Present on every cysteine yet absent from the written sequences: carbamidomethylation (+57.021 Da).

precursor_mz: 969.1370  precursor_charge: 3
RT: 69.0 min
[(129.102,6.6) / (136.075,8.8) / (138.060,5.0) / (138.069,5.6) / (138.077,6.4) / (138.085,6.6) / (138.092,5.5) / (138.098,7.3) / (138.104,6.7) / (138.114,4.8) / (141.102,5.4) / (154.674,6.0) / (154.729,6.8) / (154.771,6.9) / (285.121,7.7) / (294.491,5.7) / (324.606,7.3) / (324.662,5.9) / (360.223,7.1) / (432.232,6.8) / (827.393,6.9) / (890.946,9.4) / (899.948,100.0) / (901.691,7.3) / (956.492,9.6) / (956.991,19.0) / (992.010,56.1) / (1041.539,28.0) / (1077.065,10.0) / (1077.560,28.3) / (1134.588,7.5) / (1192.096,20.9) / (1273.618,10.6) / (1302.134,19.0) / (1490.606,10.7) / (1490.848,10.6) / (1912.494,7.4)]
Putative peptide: GGSTGYDN[Deamidated]AVALPAGGRGDEEELAKENVK
Certainty: 85%
Also possible: none in contention
Mods: deamidation on N8
Monoisotopic mass: 2904.3737 Da
Intensity explained: 65%
Precursor neutral mass: 2904.389 Da
Residues the ladder does not order: G1-T4, P13-E26, N27-K29
Interpreted peaks: 360.22: y(3); 899.95: y(17)++; 956.49: y(18)++; 992.01: y(19)++; 1041.54: y(20)++; 1077.07: y(21)++; 1134.59: y(22)++; 1192.10: y(23)++; 1273.62: y(24)++; 1302.13: y(25)++; 129.10: y(1)-H2O; 890.95: y(17)-H2O++; 285.12: b(4)-H2O; 136.08: immonium Y; 956.99: y(18)++ isotope

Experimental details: Organism of origin: Triticum aestivum. Recorded for this sample: material: leaf. Digested with trypsin. Instrument used: Orbitrap Fusion.